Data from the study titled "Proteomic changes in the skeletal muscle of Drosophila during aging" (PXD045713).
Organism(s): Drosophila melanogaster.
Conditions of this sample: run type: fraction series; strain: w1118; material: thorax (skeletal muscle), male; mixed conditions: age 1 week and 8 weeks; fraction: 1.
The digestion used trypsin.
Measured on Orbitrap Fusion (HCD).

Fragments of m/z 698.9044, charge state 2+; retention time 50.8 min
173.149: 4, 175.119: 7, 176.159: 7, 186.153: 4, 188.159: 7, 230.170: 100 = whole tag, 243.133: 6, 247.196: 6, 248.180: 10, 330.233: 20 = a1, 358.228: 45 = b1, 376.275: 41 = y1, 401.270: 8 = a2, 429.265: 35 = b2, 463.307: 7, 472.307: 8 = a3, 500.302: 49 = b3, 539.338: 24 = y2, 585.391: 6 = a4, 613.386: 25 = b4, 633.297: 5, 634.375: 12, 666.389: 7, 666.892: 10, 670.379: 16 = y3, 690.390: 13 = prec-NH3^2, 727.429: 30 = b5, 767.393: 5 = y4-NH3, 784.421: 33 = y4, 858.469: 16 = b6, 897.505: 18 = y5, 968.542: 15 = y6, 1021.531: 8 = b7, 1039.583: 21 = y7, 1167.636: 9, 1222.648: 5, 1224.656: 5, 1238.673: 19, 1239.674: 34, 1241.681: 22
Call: [+229.1629]-QAAINMYK[+229.1629]
Match confidence: 99%
PTMs: a TMT 6/10/11-plex tag on the N-terminus and a TMT 6/10/11-plex tag on K8
Chemical formula: C57[13C]8H107N13[15N]2O16S
Precursor error: -0.5 ppm
Share of listed intensity explained: 74%
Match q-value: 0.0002
Residues the ladder does not order: none